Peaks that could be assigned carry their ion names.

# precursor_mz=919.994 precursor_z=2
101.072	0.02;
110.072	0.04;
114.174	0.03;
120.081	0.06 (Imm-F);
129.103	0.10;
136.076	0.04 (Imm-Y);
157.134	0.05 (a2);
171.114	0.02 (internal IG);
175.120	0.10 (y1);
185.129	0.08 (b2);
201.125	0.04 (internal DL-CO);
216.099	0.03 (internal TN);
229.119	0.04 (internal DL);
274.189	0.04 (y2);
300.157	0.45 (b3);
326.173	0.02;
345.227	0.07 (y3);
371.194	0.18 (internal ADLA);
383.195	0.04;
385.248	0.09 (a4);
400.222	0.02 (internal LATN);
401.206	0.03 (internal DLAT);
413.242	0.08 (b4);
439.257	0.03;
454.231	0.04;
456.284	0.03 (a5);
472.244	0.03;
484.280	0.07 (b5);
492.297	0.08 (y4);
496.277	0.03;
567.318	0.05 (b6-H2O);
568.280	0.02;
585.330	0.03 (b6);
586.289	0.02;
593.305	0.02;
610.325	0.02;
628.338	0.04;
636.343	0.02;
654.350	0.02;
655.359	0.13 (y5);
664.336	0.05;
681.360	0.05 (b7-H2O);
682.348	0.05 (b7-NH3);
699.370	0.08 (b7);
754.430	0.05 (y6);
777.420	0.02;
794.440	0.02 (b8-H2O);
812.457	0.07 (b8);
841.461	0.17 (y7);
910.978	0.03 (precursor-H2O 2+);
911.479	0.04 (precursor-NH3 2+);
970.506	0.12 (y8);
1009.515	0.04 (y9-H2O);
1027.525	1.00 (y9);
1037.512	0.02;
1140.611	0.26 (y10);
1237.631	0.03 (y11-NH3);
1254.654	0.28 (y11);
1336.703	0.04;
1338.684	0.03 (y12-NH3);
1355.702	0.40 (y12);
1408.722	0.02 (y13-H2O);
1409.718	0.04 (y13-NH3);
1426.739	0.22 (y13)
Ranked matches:
1. IADLATNIGESVYFAVR (almost certain)
Molecular formula: C83H131N21O26
Bonds covered: 15 of 16
Neutral mass: 1837.973 Da
Stretches of unproven order: I1-A2

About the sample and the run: The study covers Nitratidesulfovibrio vulgaris str. Hildenborough and Methanococcus maripaludis S2. Sample details: material: whole cells; medium: CCMA medium, anaerobic, 37 °C; time: stationary phase. The peptides come from proteins digested with trypsin. Note that the data were acquired on Orbitrap Exploris 480 with HCD fragmentation.